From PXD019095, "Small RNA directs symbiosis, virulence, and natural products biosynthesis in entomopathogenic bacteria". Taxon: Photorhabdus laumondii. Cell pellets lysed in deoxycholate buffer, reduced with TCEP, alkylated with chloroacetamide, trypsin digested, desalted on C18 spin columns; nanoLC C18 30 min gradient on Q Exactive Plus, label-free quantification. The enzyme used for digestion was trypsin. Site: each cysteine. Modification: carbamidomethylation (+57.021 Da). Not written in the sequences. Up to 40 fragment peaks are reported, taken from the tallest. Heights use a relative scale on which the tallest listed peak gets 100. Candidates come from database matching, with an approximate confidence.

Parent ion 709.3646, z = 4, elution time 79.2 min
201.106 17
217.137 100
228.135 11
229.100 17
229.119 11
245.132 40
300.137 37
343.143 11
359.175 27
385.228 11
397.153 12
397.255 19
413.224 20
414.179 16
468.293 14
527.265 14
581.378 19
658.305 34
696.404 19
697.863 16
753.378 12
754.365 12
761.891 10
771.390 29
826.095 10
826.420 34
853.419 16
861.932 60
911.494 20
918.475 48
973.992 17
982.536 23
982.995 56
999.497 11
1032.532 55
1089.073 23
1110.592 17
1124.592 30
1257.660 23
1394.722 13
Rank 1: MLNPMAIVELAEQHFQASQDLAHLK 0.99
Formula: C125H200N34O37S2 | Calculated mass: 2833.4255 Da | Intensity explained: 95% | Bonds covered: 19 of 24 | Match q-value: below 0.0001 | Residues the ladder does not order: M1-L2, P4-M5, S18-Q19, H23-K25
Ions assigned:
| m/z | ion |
|---|---|
| 397.255 | y3 |
| 468.293 | y4 |
| 581.378 | y5 |
| 696.404 | y6 |
| 911.494 | y8 |
| 982.536 | y9 |
| 1110.592 | y10 |
| 1257.660 | y11 |
| 1394.722 | y12 |
| 697.863 | y12^2+ |
| 761.891 | y13^2+ |
| 826.420 | y14^2+ |
| 861.932 | y15^2+ |
| 918.475 | y16^2+ |
| 982.995 | y17^2+ |
| 1032.532 | y18^2+ |
| 1089.073 | y19^2+ |
| 1124.592 | y20^2+ |
| 826.095 | y22^3+ |
| 245.132 | b2 |
| 359.175 | b3 |
| 658.305 | b6 |
| 771.390 | b7 |
| 999.497 | b9 |
| 973.992 | y17-18^2+ |
| 753.378 | b7-18 |
| 754.365 | b7-17 |
| 217.137 | a2 |
| 201.106 | int PM-28 |
| 228.135 | int LN |
| 229.100 | int PM |
| 229.119 | int VE |
| 300.137 | int PMA |
| 343.143 | int NPM |
| 413.224 | int PMAI |
| 414.179 | int NPMA |